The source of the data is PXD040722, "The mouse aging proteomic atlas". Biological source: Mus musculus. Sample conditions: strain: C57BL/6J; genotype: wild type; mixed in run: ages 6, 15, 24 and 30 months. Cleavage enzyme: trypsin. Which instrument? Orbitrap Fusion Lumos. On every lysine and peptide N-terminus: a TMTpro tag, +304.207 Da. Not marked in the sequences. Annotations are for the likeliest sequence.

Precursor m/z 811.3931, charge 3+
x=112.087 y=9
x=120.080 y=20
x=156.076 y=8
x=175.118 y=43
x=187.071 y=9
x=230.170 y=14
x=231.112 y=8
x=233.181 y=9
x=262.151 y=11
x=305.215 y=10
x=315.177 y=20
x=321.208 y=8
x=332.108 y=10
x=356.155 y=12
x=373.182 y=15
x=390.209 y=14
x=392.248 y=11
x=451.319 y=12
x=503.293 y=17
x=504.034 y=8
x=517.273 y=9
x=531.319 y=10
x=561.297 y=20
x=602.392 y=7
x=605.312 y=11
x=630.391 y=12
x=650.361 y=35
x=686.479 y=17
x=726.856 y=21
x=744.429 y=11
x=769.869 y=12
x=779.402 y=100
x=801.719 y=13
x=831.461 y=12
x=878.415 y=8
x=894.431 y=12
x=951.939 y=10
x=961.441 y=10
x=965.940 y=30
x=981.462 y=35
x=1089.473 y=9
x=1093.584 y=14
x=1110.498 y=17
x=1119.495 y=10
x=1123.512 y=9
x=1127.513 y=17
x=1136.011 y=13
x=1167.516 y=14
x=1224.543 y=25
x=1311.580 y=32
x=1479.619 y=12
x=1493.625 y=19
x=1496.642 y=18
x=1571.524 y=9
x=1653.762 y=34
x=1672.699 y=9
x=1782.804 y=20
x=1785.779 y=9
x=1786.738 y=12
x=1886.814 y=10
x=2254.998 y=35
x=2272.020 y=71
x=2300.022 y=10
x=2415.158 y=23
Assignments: 779.402 is y6; 175.118 is y1; 650.361 is y5; 981.462 is y8; 1653.762 is b14; 1311.580 is y12; 1224.543 is y11; 120.080 is imm F; 561.297 is b8^2; 1782.804 is b15; 1110.498 is y9; 503.293 is y4; 373.182 is y3-NH3; 390.209 is y3; 1167.516 is y10; 769.869 is b13^2; 630.391 is b3-NH3; 894.431 is y7; 1479.619 is y14-H2O; 831.461 is b5-NH3; 392.248 is b1; 262.151 is y2; 744.429 is b4-NH3; 531.319 is b2-NH3; 305.215 is tag ion; 332.108 is internal ESD; 112.087 is imm R-NH3; 187.071 is internal GE
Sequence: SRVNSSGESGGESDEFLQSR
ID confidence: 99%
Mods: only the fixed ones; Elemental formula: C92[13C]7H159N29[15N]2O40; Theoretical neutral mass: 2431.1536 Da; Intensity explained: 52%; Bond coverage: 13 of 19; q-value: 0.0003; Species: Mus musculus